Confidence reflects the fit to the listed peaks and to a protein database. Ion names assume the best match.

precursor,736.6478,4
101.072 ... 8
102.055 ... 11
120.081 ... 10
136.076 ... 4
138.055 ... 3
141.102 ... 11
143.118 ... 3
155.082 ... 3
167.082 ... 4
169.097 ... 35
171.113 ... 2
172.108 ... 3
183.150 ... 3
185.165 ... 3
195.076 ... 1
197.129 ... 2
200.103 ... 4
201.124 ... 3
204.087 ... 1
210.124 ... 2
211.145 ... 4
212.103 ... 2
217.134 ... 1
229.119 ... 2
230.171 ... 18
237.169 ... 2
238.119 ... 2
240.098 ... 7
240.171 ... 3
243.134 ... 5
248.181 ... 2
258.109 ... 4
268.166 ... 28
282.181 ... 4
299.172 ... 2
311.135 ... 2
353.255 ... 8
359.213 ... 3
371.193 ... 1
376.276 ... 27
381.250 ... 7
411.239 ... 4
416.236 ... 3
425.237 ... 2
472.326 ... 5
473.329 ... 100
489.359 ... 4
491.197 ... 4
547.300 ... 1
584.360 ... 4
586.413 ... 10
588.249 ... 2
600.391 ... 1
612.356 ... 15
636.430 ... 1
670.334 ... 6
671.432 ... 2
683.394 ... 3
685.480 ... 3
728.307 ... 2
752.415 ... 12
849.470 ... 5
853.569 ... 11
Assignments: Imm-Q = 101.07; Imm-E = 102.06; Imm-F = 120.08; int(PA-28) = 141.10; int(VA-28) = 143.12; int(GP) = 155.08; int(PA) = 169.10; int(VA) = 171.11; int(QA-28) = 172.11; int(LP-28) = 183.15; int(PV) = 197.13; int(QA) = 200.10; int(DL-28) = 201.12; int(LP) = 211.15; int(DL) = 229.12; whole tag = 230.17; y2(2+) = 237.17; int(EQ-18) = 240.10; int(LE) = 243.13; int(EQ) = 258.11; int(PVA) = 268.17; int(LPA) = 282.18; int(QAV) = 299.17; b1 = 359.21; int(LEQ) = 371.19; y1 = 376.28; int(AVLP) = 381.25; b2 = 416.24; y2 = 473.33; int(PFMD) = 491.20; a4 = 584.36; y3 = 586.41; int(PPFMD) = 588.25; b4 = 612.36; b5 = 683.39; y4 = 685.48; b6-98 = 752.42; b7-98 = 849.47; y6 = 853.57
What it could be:
#1 [TMT6plex]-EGPVAS[Phospho]PPFMDLEQAVLPAVIPK[TMT6plex] (near certain, 99%)
Calculated mass: 2942.5634 Da
Error: -0.4 ppm
Backbone bonds with an ion: 9 of 22
From protein: Serine/threonine-protein kinase WNK1 (WNK1, Q9H4A3)
Residues: 1973-1995
Taxon: Homo sapiens
Measured neutral mass: 2942.562 Da
Order not shown by the fragments: P3-V4, S6-L17, P18-A19

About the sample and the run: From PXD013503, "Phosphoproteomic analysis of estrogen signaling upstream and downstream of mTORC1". Source organism: Homo sapiens. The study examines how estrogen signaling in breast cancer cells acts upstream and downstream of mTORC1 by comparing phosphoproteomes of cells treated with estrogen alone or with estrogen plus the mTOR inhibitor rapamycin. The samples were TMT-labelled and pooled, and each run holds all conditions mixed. Recorded for this sample: strain: MCF-7; material: cells; mixed conditions: estrogen; estrogen plus rapamycin. Tandem mass spectra were obtained on Q Exactive.